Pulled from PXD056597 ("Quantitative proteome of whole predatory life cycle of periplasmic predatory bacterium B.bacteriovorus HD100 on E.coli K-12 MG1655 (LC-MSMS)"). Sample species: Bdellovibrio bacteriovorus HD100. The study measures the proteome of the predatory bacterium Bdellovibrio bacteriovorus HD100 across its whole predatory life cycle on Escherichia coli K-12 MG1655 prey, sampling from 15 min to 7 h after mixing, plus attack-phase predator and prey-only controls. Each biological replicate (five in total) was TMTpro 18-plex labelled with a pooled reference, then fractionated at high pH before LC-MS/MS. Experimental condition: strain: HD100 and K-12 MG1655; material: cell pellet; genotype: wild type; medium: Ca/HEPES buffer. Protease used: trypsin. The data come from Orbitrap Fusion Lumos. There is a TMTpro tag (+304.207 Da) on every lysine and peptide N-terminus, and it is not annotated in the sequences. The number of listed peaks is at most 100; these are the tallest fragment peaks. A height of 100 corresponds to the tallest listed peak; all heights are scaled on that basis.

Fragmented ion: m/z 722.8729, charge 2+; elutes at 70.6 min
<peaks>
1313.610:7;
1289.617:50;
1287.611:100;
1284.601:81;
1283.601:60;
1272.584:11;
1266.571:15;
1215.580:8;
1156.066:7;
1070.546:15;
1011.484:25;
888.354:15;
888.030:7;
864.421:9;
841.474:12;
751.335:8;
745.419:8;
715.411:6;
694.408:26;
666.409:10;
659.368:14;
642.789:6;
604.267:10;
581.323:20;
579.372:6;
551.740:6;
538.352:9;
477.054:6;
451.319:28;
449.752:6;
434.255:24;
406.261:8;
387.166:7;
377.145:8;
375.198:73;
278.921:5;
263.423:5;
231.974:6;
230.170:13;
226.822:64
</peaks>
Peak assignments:
ion	m/z
y3 +AER	375.198
y6 +GGD	604.267
y7 +F	751.335
y8 +L	864.421
y9 +F	1011.484
b1 +E	434.255
b2 +F	581.323
b3 +L	694.408
b4 +F	841.474
b7 +GGD	1070.546
a1	406.261
a3	666.409
int. FGGD	377.145
Top hit: EFLFGGDAER
Probability correct: 99%
Mods: only the fixed ones | Elemental formula: C59[13C]7H98N14[15N]2O20 | Calculated mass: 1443.7319 Da | Protein: Zn-dependent hydrolase (Bd0901, Q6MPF4) | Species: Bdellovibrio bacteriovorus | Observed mass: 1443.731 Da | Order taken from the database: G5-D7, A8-R10